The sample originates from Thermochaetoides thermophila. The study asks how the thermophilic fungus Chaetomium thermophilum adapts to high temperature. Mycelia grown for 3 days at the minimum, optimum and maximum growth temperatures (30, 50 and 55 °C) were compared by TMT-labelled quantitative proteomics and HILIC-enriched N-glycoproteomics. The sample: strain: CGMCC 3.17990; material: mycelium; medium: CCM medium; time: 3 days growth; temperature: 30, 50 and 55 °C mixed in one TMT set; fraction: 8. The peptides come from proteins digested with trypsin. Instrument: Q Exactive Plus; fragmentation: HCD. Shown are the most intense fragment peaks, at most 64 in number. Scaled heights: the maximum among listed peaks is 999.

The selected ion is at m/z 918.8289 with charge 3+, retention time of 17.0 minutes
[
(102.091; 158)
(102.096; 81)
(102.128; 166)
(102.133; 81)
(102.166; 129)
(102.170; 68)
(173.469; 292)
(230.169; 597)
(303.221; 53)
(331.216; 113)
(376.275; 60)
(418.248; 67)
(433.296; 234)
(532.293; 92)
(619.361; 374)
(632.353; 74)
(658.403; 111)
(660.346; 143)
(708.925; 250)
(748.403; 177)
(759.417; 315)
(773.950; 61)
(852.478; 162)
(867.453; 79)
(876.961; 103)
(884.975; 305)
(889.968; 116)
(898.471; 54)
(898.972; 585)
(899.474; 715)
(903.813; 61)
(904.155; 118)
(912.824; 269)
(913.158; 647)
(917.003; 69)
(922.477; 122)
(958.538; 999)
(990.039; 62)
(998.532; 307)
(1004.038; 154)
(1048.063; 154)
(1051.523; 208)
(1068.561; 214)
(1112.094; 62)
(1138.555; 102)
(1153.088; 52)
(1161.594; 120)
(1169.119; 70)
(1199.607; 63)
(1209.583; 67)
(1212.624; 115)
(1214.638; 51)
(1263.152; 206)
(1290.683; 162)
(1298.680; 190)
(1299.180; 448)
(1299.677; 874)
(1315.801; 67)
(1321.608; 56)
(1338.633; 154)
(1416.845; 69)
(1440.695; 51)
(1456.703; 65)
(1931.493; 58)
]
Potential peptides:
- (tmt)-TSNQVYESAETK(tmt)PLEGEGK(tmt)	99%
Mods: a TMT 6/10/11-plex tag on the N-terminus, a TMT 6/10/11-plex tag on K12 and a TMT 6/10/11-plex tag on K19
Share of listed intensity explained: 68%
Bonds covered: 16 of 18
From protein: ATP synthase subunit gamma (CTHT_0057740, G0SCM3)
Neutral mass: 2753.465 Da
Ions assigned: y1 at 376.275; y2 at 433.296; y4 at 619.361; y5 at 748.403; y7 at 958.538; y8 at 1315.801; y8++ at 658.403; y9 at 1416.845; y9++ at 708.925; y12++ at 852.478; y13++ at 917.003; y14++ at 998.532; y15++ at 1048.063; y16++ at 1112.094; y17++ at 1169.119; y18++ at 1212.624; b1 at 331.216; b2 at 418.248; b3 at 532.293; b4 at 660.346; b5 at 759.417; b6 at 922.477; b7 at 1051.523; b8 at 1138.555; b9 at 1209.583; b10 at 1338.633; b12++ at 898.972; b14++ at 1004.038; b15++ at 1068.561; b17++ at 1161.594; b10-NH3 at 1321.608; b12-H2O++ at 889.968; b17-NH3++ at 1153.088; a1 at 303.221; a4 at 632.353; precursor-H2O+++ at 912.824; precursor-NH3+++ at 913.158; tag ion at 230.169; b12++ iso1 at 899.474